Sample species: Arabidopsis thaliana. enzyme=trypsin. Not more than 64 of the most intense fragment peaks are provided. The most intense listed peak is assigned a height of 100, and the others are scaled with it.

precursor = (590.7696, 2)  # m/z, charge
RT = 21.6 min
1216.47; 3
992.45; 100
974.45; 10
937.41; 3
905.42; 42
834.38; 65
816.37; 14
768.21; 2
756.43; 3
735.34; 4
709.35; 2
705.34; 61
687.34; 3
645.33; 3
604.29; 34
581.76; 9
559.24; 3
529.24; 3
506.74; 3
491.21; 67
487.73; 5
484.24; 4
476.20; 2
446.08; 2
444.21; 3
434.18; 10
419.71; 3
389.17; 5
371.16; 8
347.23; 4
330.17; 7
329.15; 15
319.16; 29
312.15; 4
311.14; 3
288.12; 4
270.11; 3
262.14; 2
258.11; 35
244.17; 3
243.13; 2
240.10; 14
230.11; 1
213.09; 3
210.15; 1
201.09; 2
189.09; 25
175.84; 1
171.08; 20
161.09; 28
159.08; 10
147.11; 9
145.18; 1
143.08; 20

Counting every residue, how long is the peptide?
The peptide has 12 residues.

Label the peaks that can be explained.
{"147.11": "y1", "262.14": "y2", "319.16": "y3", "434.18": "y4", "491.21": "y5", "604.29": "y6", "705.34": "y7", "834.38": "y8", "905.42": "y9", "992.45": "y10", "189.09": "b2", "476.20": "b5", "816.37": "y8-H2O", "444.21": "y9-H2O++", "974.45": "y10-H2O", "487.73": "y10-H2O++", "171.08": "b2-H2O", "258.11": "b3-H2O", "329.15": "b4-H2O", "559.24": "b6-H2O", "161.09": "a2", "581.76": "parent-H2O++", "159.08": "SA internal", "201.09": "AE internal", "270.11": "SAE-H2O internal", "288.12": "SAE internal", "389.17": "TSAE internal"}

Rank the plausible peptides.
1. STSAETIGDGDK 0.99

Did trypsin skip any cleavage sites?
None were missed.

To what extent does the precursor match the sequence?
Calc. m/z 590.7700, error -0.7 ppm.

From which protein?
La-related protein 1A (LARP1A, Q940X9), residues 365 to 376 (other genes whose proteins hold it: 3).